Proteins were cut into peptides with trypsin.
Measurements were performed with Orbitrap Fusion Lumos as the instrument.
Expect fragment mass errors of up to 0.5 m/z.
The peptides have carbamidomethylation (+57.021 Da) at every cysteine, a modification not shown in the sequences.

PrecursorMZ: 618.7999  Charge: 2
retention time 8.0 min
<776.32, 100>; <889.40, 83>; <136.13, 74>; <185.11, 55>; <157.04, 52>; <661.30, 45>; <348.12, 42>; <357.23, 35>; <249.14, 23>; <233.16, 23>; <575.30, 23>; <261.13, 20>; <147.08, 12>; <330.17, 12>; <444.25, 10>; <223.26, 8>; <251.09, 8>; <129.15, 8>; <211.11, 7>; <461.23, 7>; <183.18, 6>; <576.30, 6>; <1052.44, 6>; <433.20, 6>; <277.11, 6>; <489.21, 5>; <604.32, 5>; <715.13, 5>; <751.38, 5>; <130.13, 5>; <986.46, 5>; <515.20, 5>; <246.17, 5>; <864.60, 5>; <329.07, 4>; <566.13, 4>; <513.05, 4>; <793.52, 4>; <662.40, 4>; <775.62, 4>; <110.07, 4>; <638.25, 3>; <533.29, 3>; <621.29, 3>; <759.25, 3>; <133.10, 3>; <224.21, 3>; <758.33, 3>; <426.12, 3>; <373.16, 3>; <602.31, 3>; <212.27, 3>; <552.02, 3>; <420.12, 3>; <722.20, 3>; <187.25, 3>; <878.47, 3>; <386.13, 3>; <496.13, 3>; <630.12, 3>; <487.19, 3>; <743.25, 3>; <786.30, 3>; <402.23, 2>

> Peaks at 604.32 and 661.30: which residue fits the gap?
The spacing comes out at 56.98. That corresponds to glycine (G), residue mass 57.02.

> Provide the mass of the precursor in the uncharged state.
The neutral mass is 1235.585 Da, from (m/z − 1.00728) × 2.

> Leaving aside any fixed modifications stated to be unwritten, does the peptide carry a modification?
Modifications to report: none.

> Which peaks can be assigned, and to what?
y1+ +K	147.08
y3+ +PI	357.23
y4+ +S	444.25
y5+ +C	604.32
y6+ +G	661.30
y7+ +D	776.32
y8+ +I	889.40
y9+ +Y	1052.44
y10++ +P	575.30
b2+ +SP	185.11
b3+ +Y	348.12
b4+ +I	461.23
y1-H2O+	129.15
y7-H2O+	758.33
y7-NH3+	759.25
b3-H2O+	330.17
a2+	157.04
a4+	433.20
imm. Y	136.13
y6+ M+1	662.40

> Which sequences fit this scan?
SPYIDGCSPIK 0.99

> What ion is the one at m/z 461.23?
Ion: b4+. m/z: 461.23. Corresponds to the first 4 residues (SPYI), charge 1+.

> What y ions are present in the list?
y1, y3, y4, y5, y6, y7, y8, y9 and y10.

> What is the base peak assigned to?
Peak at m/z 776.32, assigned y7+: the last 7 residues (DGCSPIK), charge 1+.